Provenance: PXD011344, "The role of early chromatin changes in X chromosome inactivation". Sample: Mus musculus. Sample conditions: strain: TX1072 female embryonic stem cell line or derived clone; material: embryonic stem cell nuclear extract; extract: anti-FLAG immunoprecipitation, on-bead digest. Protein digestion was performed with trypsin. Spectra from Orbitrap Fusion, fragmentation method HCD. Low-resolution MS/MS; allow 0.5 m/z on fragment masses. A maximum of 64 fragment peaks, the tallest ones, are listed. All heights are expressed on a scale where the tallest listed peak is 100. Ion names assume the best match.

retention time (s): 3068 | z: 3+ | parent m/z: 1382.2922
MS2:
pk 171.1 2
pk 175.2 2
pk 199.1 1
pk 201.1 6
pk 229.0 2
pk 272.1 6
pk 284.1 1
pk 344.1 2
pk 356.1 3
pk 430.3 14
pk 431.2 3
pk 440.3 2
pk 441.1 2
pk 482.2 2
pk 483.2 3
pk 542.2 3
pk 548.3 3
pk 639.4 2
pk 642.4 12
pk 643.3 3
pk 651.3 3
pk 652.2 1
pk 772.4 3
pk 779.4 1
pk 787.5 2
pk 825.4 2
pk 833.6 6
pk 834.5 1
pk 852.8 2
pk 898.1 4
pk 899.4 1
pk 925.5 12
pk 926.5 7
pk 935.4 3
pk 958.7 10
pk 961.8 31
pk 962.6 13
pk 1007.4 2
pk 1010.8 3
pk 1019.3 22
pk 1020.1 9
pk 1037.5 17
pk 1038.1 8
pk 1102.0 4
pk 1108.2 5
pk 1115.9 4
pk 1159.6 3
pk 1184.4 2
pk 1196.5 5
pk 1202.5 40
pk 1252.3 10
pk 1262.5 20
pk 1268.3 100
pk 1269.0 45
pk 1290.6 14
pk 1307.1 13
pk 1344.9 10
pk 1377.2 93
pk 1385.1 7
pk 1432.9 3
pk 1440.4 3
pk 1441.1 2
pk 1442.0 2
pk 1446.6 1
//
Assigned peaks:
175.2	y1 +R
272.1	y2 +P
430.3	y4 +SA
642.4	y6 +PD
925.5	y9 +PGE
1159.6	y11 +SF
958.7	y19²⁺
1010.8	y29³⁺
344.1	b3 +DLD
542.2	b5 +PT
639.4	b6 +P
825.4	b8 +AD
1184.4	b21²⁺
935.4	b9-H2O
1019.3	b29-H2O³⁺
201.1	a2
1268.3	y36³⁺ or b36³⁺
431.2	y4+i
643.3	y6+i
926.5	y9+i
Best hit: DLDPTPADQYSGPSEHRTFDHSASSSLSSFPGEPDSAPR
Estimated confidence: strong
Mass error: +5.5 ppm; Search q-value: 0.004; Source protein: Protein Shroom2 (Shroom2, A2ALU4); Neutral mass: 4143.855 Da; Stretches of unproven order: D1-D3, P4-T5, A7-D8, Q9-Y10, S11-D20, S22-S28, S29-F30, P31-E33, P34-D35, S36-A37